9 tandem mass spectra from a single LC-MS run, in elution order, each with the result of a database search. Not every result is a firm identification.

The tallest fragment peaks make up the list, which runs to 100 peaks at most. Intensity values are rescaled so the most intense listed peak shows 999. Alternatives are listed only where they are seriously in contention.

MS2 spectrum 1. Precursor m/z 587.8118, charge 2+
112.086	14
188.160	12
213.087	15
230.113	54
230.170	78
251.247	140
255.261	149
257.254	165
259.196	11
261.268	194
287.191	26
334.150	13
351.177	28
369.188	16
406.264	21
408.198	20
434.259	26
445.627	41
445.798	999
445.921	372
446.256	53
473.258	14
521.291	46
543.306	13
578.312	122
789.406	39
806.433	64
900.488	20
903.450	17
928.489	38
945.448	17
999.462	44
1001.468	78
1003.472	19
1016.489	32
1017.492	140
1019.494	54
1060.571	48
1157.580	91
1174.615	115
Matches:
  (+229.16)-GFSGPNRPN - probable
Fragment matches:
m/z 578.312: b4
m/z 1174.615: parent
m/z 230.170: intact tag
m/z 230.113: y2
m/z 521.291: b3
m/z 789.406: b6
m/z 928.489: b7-NH3
m/z 287.191: b1
m/z 434.259: b2
m/z 406.264: a2
m/z 369.188: y3-NH3
m/z 213.087: y2-NH3
m/z 112.086: Imm-R-NH3
m/z 473.258: b7++
m/z 259.196: a1

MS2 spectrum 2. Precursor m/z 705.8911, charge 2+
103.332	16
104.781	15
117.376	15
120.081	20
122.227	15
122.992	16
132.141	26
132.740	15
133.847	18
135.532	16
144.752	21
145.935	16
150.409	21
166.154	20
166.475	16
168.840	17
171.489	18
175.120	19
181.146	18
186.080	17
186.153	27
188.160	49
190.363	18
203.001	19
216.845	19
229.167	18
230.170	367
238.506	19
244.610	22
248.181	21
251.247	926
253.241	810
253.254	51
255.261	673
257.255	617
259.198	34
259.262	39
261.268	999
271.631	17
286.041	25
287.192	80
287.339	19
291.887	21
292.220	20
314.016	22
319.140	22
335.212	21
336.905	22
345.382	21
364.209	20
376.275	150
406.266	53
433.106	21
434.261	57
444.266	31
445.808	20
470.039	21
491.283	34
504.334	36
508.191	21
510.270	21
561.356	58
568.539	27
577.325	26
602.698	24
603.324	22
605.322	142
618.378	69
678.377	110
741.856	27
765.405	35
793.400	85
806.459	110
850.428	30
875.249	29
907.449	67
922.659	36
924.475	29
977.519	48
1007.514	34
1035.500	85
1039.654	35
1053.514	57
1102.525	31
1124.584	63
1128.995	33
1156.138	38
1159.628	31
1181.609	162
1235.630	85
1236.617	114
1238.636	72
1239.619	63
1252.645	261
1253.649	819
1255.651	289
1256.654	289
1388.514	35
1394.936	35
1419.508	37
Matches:
  (+229.16)-GFGNTSGGQK(+229.16) - probable
Fragment matches:
m/z 230.170: intact tag
m/z 376.275: y1
m/z 605.322: b4
m/z 806.459: y6
m/z 793.400: b6
m/z 1035.500: b9
m/z 287.192: b1
m/z 618.378: y4
m/z 907.449: b8
m/z 1124.584: y9
m/z 561.356: y3
m/z 434.261: b2
m/z 406.266: a2
m/z 977.519: y8
m/z 504.334: y2
m/z 765.405: a6
m/z 1007.514: a9
m/z 491.283: b3
m/z 259.198: a1
m/z 850.428: b7
m/z 120.081: Imm-F

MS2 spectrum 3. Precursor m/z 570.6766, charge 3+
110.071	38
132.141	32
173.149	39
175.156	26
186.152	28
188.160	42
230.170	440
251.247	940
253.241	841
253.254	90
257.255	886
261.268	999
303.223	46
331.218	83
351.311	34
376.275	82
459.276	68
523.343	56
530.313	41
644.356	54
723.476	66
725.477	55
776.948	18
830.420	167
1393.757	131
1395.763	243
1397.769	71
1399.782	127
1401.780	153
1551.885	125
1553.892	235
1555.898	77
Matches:
  (+229.16)-TQANADK(+229.16)FK(+229.16) - probable
Fragment matches:
m/z 230.170: intact tag
m/z 830.420: b6
m/z 331.218: b1
m/z 376.275: y1
m/z 459.276: b2
m/z 523.343: y2
m/z 644.356: b4
m/z 303.223: a1
m/z 530.313: b3

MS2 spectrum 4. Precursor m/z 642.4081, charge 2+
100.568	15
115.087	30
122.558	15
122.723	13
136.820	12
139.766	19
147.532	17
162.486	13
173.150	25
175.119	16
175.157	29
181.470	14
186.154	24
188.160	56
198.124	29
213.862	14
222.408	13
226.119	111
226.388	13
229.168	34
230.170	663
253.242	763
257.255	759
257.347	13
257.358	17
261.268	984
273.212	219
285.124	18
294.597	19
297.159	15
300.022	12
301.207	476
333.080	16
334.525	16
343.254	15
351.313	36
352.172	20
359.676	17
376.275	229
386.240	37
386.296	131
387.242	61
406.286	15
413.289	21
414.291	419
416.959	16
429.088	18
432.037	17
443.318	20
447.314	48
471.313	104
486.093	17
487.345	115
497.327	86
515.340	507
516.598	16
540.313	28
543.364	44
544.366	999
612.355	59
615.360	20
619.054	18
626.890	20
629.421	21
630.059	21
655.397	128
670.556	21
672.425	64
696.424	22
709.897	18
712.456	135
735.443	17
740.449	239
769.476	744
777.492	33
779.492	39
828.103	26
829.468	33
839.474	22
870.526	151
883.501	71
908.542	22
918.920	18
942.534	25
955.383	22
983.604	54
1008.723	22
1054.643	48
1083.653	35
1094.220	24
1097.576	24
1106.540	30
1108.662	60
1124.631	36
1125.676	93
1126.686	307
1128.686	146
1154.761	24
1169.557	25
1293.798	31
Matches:
  (+229.16)-ALTPQPAK(+229.16) - confident
Fragment matches:
m/z 544.366: y3
m/z 769.476: y5
m/z 230.170: intact tag
m/z 515.340: b3
m/z 301.207: b1
m/z 414.291: b2
m/z 740.449: b5
m/z 376.275: y1
m/z 273.212: a1
m/z 870.526: y6
m/z 712.456: a5
m/z 386.296: a2
m/z 655.397: y4-NH3
m/z 487.345: a3
m/z 226.119: PQ internal
m/z 497.327: b3-H2O
m/z 672.425: y4
m/z 983.604: y7
m/z 447.314: y2
m/z 198.124: PQ-CO internal
m/z 908.542: b7

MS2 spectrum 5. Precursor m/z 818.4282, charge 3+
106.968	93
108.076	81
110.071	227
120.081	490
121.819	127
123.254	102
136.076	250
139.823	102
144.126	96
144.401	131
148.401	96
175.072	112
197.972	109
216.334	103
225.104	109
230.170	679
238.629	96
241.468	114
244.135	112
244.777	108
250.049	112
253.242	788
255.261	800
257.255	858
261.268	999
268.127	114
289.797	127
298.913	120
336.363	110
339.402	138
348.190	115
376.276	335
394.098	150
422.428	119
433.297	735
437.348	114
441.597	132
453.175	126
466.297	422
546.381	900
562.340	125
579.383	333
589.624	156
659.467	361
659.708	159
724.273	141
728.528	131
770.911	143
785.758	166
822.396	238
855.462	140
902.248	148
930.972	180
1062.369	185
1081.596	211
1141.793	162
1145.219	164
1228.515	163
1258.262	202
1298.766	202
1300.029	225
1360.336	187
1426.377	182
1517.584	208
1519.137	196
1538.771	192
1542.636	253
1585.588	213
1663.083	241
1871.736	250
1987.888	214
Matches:
  (+229.16)-VHLSSNNEDFGSDYIIGK(+229.16) - probable
Fragment matches:
m/z 546.381: y3
m/z 433.297: y2
m/z 230.170: intact tag
m/z 120.081: Imm-F
m/z 466.297: b2
m/z 659.467: y4
m/z 376.276: y1
m/z 579.383: b3
m/z 136.076: Imm-Y
m/z 110.071: Imm-H
m/z 1081.596: y8

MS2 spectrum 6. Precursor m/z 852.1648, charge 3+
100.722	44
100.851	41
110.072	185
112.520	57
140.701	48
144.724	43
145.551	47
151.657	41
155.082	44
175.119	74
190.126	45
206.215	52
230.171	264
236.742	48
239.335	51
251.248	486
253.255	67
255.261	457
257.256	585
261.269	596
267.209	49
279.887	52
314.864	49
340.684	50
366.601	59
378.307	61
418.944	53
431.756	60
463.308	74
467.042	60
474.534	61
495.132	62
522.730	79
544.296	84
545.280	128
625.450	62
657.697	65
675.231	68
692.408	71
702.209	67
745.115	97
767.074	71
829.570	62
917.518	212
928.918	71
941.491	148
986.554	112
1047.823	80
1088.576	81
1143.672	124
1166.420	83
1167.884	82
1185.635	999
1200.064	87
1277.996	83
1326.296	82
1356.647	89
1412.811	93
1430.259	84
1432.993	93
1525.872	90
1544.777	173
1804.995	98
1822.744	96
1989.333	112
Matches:
  (+229.16)-EADK(+229.16)QLLLPGNPQGTFLVR - probable
Fragment matches:
m/z 1185.635: y11
m/z 230.171: intact tag
m/z 917.518: y8
m/z 545.280: b3
m/z 1143.672: b6
m/z 1088.576: y10
m/z 175.119: y1
m/z 692.408: y6

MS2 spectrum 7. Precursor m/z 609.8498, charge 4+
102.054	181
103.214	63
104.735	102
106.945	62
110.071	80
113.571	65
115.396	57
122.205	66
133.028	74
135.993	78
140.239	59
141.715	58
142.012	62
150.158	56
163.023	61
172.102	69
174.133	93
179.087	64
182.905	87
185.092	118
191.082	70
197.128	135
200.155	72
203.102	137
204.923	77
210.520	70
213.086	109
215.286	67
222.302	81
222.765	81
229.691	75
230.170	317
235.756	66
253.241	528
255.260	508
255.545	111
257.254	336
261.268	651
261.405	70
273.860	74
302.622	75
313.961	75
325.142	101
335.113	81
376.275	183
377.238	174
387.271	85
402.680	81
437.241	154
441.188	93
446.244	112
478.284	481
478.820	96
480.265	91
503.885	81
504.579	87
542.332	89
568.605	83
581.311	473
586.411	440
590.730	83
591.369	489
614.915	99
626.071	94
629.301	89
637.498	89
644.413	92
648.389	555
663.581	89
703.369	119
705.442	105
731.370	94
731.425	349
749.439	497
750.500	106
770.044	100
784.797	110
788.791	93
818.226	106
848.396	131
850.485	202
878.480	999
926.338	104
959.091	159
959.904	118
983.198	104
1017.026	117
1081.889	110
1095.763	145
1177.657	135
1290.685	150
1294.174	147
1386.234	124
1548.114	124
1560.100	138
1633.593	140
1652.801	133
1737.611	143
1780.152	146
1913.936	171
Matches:
  (+229.16)-FTLGTEIDTTTLDGRPLK(+229.16) - probable
Fragment matches:
m/z 878.480: b6
m/z 648.389: b4
m/z 749.439: b5
m/z 591.369: b3
m/z 478.284: b2
m/z 586.411: y3
m/z 731.425: b5-H2O
m/z 230.170: intact tag
m/z 850.485: a6
m/z 376.275: y1
m/z 102.054: Imm-E
m/z 377.238: b1
m/z 1290.685: b10-H2O

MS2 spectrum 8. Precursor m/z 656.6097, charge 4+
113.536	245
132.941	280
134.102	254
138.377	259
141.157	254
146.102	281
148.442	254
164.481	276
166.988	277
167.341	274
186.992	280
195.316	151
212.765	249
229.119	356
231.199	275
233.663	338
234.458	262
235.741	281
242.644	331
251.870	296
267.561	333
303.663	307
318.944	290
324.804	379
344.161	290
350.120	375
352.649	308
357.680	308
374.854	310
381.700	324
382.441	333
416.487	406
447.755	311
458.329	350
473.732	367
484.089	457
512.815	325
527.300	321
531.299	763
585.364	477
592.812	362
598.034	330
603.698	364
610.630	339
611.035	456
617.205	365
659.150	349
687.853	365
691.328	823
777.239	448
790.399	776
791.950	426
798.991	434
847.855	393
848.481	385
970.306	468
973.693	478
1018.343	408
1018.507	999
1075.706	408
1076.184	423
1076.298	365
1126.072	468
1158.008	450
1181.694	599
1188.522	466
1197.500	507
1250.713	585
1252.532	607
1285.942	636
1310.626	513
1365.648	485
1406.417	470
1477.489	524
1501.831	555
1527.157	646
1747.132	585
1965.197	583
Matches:
  (+229.16)-ATEC(+57.02)VLDLLTEFNK(+229.16)VQER - possible
Fragment matches:
m/z 1018.507: b7
m/z 691.328: b4
m/z 790.399: b5
m/z 531.299: b3

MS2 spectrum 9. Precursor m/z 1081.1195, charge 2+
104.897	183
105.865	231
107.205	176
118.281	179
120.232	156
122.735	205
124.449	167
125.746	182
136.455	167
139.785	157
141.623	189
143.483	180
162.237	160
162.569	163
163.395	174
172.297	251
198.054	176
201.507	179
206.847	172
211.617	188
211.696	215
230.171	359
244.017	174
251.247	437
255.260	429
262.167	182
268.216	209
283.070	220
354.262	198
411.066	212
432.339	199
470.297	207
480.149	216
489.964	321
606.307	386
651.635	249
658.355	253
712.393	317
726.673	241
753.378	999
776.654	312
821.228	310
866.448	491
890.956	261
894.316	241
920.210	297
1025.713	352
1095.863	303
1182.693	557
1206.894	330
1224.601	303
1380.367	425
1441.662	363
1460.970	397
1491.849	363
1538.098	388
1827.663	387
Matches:
  (+229.16)-NFDFLIPDAPELIAK(+229.16) - probable
Fragment matches:
m/z 753.378: b4
m/z 1182.693: y9
m/z 866.448: b5
m/z 606.307: b3
m/z 230.171: intact tag

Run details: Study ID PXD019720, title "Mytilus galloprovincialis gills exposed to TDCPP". Species sampled: Mytilus galloprovincialis. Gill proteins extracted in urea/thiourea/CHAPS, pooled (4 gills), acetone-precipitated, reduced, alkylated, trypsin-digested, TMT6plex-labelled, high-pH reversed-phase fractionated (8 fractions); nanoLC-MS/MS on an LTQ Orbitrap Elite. Sample details: run type: fraction series; material: gills; mixed conditions: control, solvent control (acetone) and TDCPP 10 µg/L at 7 and 28 days; extract: high pH reversed-phase peptide fraction; fraction: fraction 6. enzyme=trypsin. The mass spectrometer used for acquisition was LTQ Orbitrap Elite.